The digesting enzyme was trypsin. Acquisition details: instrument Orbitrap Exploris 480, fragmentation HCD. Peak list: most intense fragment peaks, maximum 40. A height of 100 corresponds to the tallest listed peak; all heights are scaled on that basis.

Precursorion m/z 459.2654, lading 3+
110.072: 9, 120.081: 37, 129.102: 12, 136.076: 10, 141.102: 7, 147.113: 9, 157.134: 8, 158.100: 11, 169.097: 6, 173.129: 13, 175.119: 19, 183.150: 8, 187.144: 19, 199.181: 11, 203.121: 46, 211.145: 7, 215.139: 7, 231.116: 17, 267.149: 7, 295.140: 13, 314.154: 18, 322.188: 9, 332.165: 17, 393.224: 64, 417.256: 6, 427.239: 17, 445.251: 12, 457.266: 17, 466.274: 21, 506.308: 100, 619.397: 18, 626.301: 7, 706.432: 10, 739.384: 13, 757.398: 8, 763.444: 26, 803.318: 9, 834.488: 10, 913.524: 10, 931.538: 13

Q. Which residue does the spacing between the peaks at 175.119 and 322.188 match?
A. Peak-to-peak difference 147.069; matches phenylalanine (F), residue mass 147.068.

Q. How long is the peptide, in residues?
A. 13 amino acid residues.

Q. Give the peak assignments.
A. 175.12 = y1, 322.19 = y2, 393.22 = y3, 506.31 = y4, 619.40 = y5, 706.43 = y6, 763.44 = y7, 834.49 = y8, 931.54 = y9, 466.27 = y9^2+, 231.12 = b2, 332.17 = b3, 445.25 = b4, 757.40 = b8, 913.52 = y9-H2O, 457.27 = y9-H2O^2+, 314.15 = b3-H2O, 427.24 = b4-H2O, 739.38 = b8-H2O, 203.12 = a2, 417.26 = a4, 141.10 = int(PA-CO), 169.10 = int(PA), 183.15 = int(IP-CO), 187.14 = int(TI-CO), 211.15 = int(IP), 215.14 = int(TI), 120.08 = immonium F

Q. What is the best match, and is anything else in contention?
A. MVTIPAGSILAFR (99%)

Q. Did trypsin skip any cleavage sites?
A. There are none.